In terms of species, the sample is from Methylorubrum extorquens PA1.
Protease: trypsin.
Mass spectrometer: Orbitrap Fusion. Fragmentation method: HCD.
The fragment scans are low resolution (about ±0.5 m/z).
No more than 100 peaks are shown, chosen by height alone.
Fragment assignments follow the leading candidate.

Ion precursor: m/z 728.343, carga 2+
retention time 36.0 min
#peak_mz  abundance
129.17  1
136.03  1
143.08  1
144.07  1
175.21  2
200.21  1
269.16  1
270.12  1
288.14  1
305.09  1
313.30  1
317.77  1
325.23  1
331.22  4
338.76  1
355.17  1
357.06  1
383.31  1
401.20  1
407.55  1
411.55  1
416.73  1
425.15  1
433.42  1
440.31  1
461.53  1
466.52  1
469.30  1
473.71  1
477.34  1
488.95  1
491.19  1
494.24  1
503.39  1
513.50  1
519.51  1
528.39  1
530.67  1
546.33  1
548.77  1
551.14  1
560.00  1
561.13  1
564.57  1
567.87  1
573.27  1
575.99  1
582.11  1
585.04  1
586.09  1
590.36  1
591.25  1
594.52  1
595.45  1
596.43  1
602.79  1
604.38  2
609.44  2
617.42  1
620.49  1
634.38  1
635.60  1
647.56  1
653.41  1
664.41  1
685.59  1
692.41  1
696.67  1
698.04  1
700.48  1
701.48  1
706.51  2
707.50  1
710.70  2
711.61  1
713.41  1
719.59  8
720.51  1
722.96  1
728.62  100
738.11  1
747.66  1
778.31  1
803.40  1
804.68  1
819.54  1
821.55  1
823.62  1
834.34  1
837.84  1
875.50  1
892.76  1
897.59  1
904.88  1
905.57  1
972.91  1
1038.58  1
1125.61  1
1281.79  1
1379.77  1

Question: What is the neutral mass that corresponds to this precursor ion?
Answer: 1454.671 Da, calculated as (m/z − 1.00728) × 2.

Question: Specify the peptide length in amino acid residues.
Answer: The peptide is 12 residues long.

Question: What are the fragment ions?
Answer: [(175.21, "y1 +R"), (331.22, "y2 +R"), (609.44, "y4 +YD"), (821.55, "y6 +PD"), (528.39, "y8^2+ +YA"), (288.14, "b3 +ESA"), (401.20, "b4 +L"), (635.60, "b6 +YA"), (1125.61, "b10"), (1281.79, "b11 +R"), (313.30, "y2-H2O"), (591.25, "y4-H2O"), (706.51, "y5-H2O"), (803.40, "y6-H2O"), (875.50, "y7-NH3"), (1038.58, "y8-NH3"), (270.12, "b3-H2O"), (383.31, "b4-H2O"), (546.33, "b5-H2O"), (617.42, "b6-H2O"), (719.59, "p-H2O^2+"), (136.03, "imm. Y"), (707.50, "y5-H2O 13C")]

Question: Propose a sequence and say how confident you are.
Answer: {"ESALYAPDYDRR": "90%"}

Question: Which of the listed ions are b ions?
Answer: b3, b4, b6, b10 and b11.